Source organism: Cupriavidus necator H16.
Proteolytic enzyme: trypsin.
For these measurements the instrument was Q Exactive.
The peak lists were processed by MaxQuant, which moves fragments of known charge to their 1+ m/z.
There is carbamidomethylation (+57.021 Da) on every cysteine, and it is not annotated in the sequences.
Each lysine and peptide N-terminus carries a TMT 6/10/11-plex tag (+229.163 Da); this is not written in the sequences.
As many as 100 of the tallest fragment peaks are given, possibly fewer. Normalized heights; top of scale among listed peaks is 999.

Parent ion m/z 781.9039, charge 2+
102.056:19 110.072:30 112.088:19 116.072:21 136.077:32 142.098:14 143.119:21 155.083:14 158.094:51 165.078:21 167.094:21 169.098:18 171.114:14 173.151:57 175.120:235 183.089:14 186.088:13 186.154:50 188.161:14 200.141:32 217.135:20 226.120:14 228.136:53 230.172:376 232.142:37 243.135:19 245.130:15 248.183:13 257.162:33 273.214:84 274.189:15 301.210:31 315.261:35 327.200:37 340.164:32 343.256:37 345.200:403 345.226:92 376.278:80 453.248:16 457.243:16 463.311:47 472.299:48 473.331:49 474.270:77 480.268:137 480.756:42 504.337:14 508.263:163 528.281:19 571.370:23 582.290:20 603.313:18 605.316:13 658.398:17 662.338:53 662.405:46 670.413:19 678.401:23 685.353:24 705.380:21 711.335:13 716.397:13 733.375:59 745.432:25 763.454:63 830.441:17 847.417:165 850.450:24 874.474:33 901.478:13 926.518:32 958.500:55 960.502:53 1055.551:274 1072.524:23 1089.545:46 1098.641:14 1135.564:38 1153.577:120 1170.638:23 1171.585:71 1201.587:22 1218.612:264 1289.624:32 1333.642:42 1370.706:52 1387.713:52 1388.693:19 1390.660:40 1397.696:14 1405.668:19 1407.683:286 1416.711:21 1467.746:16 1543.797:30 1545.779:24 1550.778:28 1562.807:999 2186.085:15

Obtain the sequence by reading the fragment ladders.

In neutral form, the 2+ precursor at m/z 781.9039 has a mass of 1561.793 Da.

y series read C-terminus first; origin at water plus a proton (19.018):
y1 175.120: +156.102 = R
y2 274.189: +99.069 = V
y3 345.226: +71.037 = A
y4 474.270: +129.044 = E
y5 603.313: +129.043 = E
y6 716.397: +113.084 = L/I
y7 830.441: +114.044 = N
y8 901.478: +71.037 = A
y9 958.500: +57.022 = G
y10 1055.551: +97.051 = P
y11 1218.612: +163.061 = Y
Spacing between the final y ion and MH+: 344.19 = D with the terminal +229.16

From a start of one proton (1.007), the b ions read from the N-terminal end:
b1 345.200: +344.193 = D with the terminal +229.16
b2 508.263: +163.063 = Y
b3 605.316: +97.053 = P
b4 662.338: +57.022 = G
b5 733.375: +71.037 = A
b6 847.417: +114.042 = N
b7 960.502: +113.085 = L/I
b8 1089.545: +129.043 = E
b10 1289.624: +200.079 = maybe A + E; order not shown
b11 1388.693: +99.069 = V
End of the b ladder to MH+ - H2O: 156.10 = R

The peptide assignment is DYPGANLEEAVR, for which the calculated mass is 1561.794 Da. The mass differences alone cannot distinguish L from I.

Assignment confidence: firm
Identified fragments: 175.120 -> y1 +R, 274.189 -> y2 +V, 345.226 -> y3 +A, 474.270 -> y4 +E, 603.313 -> y5 +E, 716.397 -> y6 +L, 830.441 -> y7 +N, 901.478 -> y8 +A, 958.500 -> y9 +G, 1055.551 -> y10 +P, 528.281 -> y10++, 1218.612 -> y11 +Y, 345.200 -> b1 +D, 508.263 -> b2 +Y, 605.316 -> b3 +P, 662.338 -> b4 +G, 733.375 -> b5 +A, 847.417 -> b6 +N, 960.502 -> b7 +L, 1089.545 -> b8 +E, 1289.624 -> b10 +EA, 1388.693 -> b11 +V, 158.094 -> y1-NH3, 257.162 -> y2-NH3, 457.243 -> y4-NH3, 1201.587 -> y11-NH3, 1072.524 -> b8-NH3, 480.268 -> a2, 705.380 -> a5, 1562.807 -> precursor, 226.120 -> internal PGA, 340.164 -> internal PGAN, 453.248 -> internal PGANL, 582.290 -> internal PGANLE, 102.056 -> Imm-E, 112.088 -> Imm-R-NH3, 136.077 -> Imm-Y, 230.172 -> cleaved tag